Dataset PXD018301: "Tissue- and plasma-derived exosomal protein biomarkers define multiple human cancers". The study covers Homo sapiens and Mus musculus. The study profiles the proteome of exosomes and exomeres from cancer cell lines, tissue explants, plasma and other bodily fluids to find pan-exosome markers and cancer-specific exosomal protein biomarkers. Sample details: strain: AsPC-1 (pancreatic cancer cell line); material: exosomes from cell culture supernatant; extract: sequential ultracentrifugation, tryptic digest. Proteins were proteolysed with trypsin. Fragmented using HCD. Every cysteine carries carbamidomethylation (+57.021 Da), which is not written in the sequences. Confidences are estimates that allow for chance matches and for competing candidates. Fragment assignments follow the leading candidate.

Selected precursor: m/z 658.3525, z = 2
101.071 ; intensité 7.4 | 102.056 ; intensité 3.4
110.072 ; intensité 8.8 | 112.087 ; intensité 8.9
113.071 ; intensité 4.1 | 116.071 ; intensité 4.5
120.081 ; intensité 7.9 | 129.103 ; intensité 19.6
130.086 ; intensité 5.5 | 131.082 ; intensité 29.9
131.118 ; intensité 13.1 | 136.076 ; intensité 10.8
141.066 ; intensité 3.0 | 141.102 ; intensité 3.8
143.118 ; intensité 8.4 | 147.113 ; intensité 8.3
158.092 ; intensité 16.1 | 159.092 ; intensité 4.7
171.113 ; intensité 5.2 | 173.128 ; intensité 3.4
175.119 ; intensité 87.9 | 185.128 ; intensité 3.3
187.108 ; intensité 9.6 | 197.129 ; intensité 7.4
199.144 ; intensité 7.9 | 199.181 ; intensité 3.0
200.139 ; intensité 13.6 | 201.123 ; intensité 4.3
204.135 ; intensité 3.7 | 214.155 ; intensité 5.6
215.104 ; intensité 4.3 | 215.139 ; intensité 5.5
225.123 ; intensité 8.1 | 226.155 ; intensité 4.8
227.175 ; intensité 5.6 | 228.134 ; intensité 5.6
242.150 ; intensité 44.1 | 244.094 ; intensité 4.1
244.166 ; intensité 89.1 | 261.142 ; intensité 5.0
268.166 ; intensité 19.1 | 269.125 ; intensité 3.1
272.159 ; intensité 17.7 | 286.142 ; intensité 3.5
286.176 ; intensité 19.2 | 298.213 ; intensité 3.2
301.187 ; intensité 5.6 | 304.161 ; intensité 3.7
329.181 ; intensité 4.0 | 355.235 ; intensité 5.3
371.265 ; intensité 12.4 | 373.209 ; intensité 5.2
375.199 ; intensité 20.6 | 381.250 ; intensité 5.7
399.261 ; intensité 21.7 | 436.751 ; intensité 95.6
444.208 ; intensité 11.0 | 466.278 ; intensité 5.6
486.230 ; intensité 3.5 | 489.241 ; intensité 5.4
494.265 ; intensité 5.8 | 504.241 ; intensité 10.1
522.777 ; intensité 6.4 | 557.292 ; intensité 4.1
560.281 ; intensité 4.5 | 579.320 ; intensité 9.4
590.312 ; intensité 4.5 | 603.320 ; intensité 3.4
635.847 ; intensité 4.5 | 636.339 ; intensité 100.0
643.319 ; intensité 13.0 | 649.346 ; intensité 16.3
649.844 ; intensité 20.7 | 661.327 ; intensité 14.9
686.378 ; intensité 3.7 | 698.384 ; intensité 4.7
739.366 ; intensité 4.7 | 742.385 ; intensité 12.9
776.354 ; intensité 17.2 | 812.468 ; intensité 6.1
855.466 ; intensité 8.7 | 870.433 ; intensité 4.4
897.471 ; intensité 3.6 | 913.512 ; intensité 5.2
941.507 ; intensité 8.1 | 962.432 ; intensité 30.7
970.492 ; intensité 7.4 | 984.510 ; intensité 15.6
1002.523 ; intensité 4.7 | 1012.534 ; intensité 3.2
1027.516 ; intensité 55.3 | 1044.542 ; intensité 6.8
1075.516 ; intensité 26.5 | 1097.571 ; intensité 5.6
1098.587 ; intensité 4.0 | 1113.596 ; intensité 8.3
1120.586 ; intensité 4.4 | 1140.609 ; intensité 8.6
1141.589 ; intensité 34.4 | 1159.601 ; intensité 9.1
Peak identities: nothing assigned
Rank 1: none found